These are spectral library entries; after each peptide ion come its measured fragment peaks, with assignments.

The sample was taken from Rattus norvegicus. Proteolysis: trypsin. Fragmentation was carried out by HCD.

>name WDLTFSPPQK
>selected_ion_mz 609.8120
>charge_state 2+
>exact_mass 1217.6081
120.081 ; intensité 13 "immonium F"
129.102 ; intensité 15 "y1-18"
130.065 ; intensité 31
130.086 ; intensité 6 "y1-17"
132.081 ; intensité 9
136.076 ; intensité 14
147.113 ; intensité 13 "y1"
159.092 ; intensité 81 "immonium W"
170.060 ; intensité 23
175.119 ; intensité 10
178.053 ; intensité 52
199.181 ; intensité 14
201.123 ; intensité 6
202.086 ; intensité 10
210.026 ; intensité 14
213.159 ; intensité 9
214.097 ; intensité 6
215.139 ; intensité 23 "int(LT)"
243.134 ; intensité 11
272.172 ; intensité 21
274.118 ; intensité 7 "a2"
285.087 ; intensité 42
302.114 ; intensité 70 "b2"
341.181 ; intensité 7
355.070 ; intensité 21
358.161 ; intensité 12
370.178 ; intensité 11
372.225 ; intensité 13 "y3"
398.056 ; intensité 6
398.169 ; intensité 9
415.195 ; intensité 12 "b3"
415.607 ; intensité 6
447.254 ; intensité 8
458.155 ; intensité 11
469.278 ; intensité 100 "y4"
499.221 ; intensité 6
514.694 ; intensité 7
525.264 ; intensité 6
528.690 ; intensité 7
556.311 ; intensité 37 "y5"
592.289 ; intensité 9
601.302 ; intensité 16 "precursor-17^2"
611.590 ; intensité 78
611.828 ; intensité 18
611.925 ; intensité 46
617.839 ; intensité 6
619.315 ; intensité 10
690.357 ; intensité 6
692.412 ; intensité 13
703.379 ; intensité 46 "y6"
733.321 ; intensité 6
747.379 ; intensité 15
777.390 ; intensité 10
802.385 ; intensité 6
804.427 ; intensité 74 "y7"
806.420 ; intensité 8
860.454 ; intensité 7
917.510 ; intensité 59 "y8"
919.502 ; intensité 8
975.495 ; intensité 21
1032.542 ; intensité 36 "y9"
1034.526 ; intensité 8
1088.488 ; intensité 7
1104.527 ; intensité 7
//
Assignment confidence: high

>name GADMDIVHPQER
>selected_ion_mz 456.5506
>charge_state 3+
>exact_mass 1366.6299
101.071 ; intensité 56 "a2"
110.071 ; intensité 21 "immonium H"
120.081 ; intensité 31
129.066 ; intensité 33 "b2"
129.102 ; intensité 10
131.081 ; intensité 20
136.075 ; intensité 18
147.113 ; intensité 8
157.060 ; intensité 5
157.133 ; intensité 43
159.077 ; intensité 17
169.133 ; intensité 8
175.119 ; intensité 26 "y1"
185.129 ; intensité 16
199.180 ; intensité 11
200.103 ; intensité 9
201.123 ; intensité 18
202.082 ; intensité 54
218.128 ; intensité 5
219.080 ; intensité 15
229.118 ; intensité 12
229.154 ; intensité 11
243.993 ; intensité 10
244.091 ; intensité 15 "b3"
247.074 ; intensité 8
304.128 ; intensité 11
333.669 ; intensité 22 "y5^2"
349.150 ; intensité 16
362.101 ; intensité 23 "int(DMD)"
375.164 ; intensité 12
389.252 ; intensité 11
395.203 ; intensité 26
395.714 ; intensité 9
403.161 ; intensité 9
420.229 ; intensité 7
435.233 ; intensité 9
439.100 ; intensité 8
439.746 ; intensité 13 "y7^2"
445.011 ; intensité 23
445.120 ; intensité 35
445.236 ; intensité 61
454.712 ; intensité 12
458.233 ; intensité 19
458.307 ; intensité 100
475.185 ; intensité 11 "int(DMDI)"
494.271 ; intensité 48
497.259 ; intensité 29 "y8^2"
515.768 ; intensité 11
522.265 ; intensité 14
529.274 ; intensité 48 "y4"
536.319 ; intensité 11
562.777 ; intensité 26 "y9^2"
565.309 ; intensité 46
598.262 ; intensité 8
620.292 ; intensité 36 "y10^2"
650.362 ; intensité 12
666.330 ; intensité 42 "y5"
685.328 ; intensité 14
712.376 ; intensité 48
717.409 ; intensité 9
727.307 ; intensité 49
751.405 ; intensité 11
754.349 ; intensité 12
765.398 ; intensité 21 "y6"
//
Assignment confidence: high

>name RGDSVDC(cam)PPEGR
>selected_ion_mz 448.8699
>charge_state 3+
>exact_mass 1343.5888
102.056 ; intensité 5 "immonium E"
110.072 ; intensité 18
120.081 ; intensité 15
127.087 ; intensité 6
129.103 ; intensité 39
130.087 ; intensité 5
133.043 ; intensité 42 "immonium C(cam)"
133.061 ; intensité 14
136.076 ; intensité 8
147.113 ; intensité 24
149.024 ; intensité 5
155.082 ; intensité 5
175.090 ; intensité 5
175.120 ; intensité 33 "y1"
189.088 ; intensité 6
191.086 ; intensité 20
217.083 ; intensité 7
219.080 ; intensité 8
232.142 ; intensité 5 "y2"
234.145 ; intensité 37
276.066 ; intensité 5
278.149 ; intensité 51 "y5^2"
315.646 ; intensité 5 "b6^2"
342.688 ; intensité 13
356.692 ; intensité 5
358.161 ; intensité 6 "y6^2"
359.241 ; intensité 15
361.028 ; intensité 16
401.227 ; intensité 21
407.208 ; intensité 5
415.208 ; intensité 6
415.542 ; intensité 7
415.703 ; intensité 54
416.193 ; intensité 41 "b4"
417.202 ; intensité 5
444.230 ; intensité 17
444.745 ; intensité 24
445.122 ; intensité 19
445.239 ; intensité 17
445.712 ; intensité 14
447.222 ; intensité 17
447.269 ; intensité 21
450.720 ; intensité 81
458.235 ; intensité 68 "y4"
474.269 ; intensité 7
487.256 ; intensité 10
515.260 ; intensité 39 "b5"
538.266 ; intensité 5 "y5-17"
555.211 ; intensité 6
555.290 ; intensité 100 "y5"
558.270 ; intensité 7
561.303 ; intensité 8
562.290 ; intensité 6
575.316 ; intensité 7
613.334 ; intensité 7
630.284 ; intensité 78 "b6"
676.326 ; intensité 37
684.365 ; intensité 18
693.309 ; intensité 15
700.302 ; intensité 5
715.325 ; intensité 7 "y6"
747.364 ; intensité 7
757.350 ; intensité 19
790.313 ; intensité 25 "b7"
//
Assignment confidence: high

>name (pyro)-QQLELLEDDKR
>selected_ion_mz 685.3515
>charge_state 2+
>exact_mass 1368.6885
101.071 ; intensité 8 "immonium Q"
120.081 ; intensité 9
129.102 ; intensité 13
135.080 ; intensité 13
136.076 ; intensité 12
147.113 ; intensité 9
165.075 ; intensité 8
175.120 ; intensité 17 "y1"
178.053 ; intensité 31
179.037 ; intensité 8
180.101 ; intensité 8
185.165 ; intensité 72
201.124 ; intensité 7
210.025 ; intensité 11
212.103 ; intensité 7 "a2"
213.160 ; intensité 44
215.139 ; intensité 16 "int(LE-28)"
226.154 ; intensité 10
230.113 ; intensité 4
234.145 ; intensité 13
240.098 ; intensité 24 "b2"
243.134 ; intensité 38 "int(LE)"
303.214 ; intensité 53 "y2"
321.129 ; intensité 10
325.187 ; intensité 19 "a3"
331.175 ; intensité 25
335.176 ; intensité 6 "b3-18"
338.206 ; intensité 8 "int(LEL-18)"
353.182 ; intensité 57 "b3"
356.217 ; intensité 9 "int(LEL)"
358.160 ; intensité 8 "int(LED)"
386.246 ; intensité 13
387.196 ; intensité 9
418.239 ; intensité 10 "y3"
429.087 ; intensité 8
444.742 ; intensité 10 "y7^2"
465.196 ; intensité 7 "b4-17"
482.225 ; intensité 75 "b4"
509.266 ; intensité 16 "y8^2"
531.292 ; intensité 10
533.267 ; intensité 21 "y4"
556.801 ; intensité 15 "y9-18^2"
565.806 ; intensité 15 "y9^2"
592.320 ; intensité 15
595.308 ; intensité 24 "b5"
644.300 ; intensité 4 "y5-18"
649.833 ; intensité 31
662.311 ; intensité 61 "y5"
676.338 ; intensité 11 "precursor-18^2"
705.845 ; intensité 4
708.388 ; intensité 7 "b6"
714.355 ; intensité 41
770.897 ; intensité 100
775.394 ; intensité 72 "y6"
784.461 ; intensité 10
820.437 ; intensité 17
820.923 ; intensité 9
887.440 ; intensité 15
888.475 ; intensité 52 "y7"
890.475 ; intensité 8
958.441 ; intensité 6
1017.524 ; intensité 21 "y8"
1018.512 ; intensité 10
1112.582 ; intensité 7 "y9-18"
//
Assignment confidence: high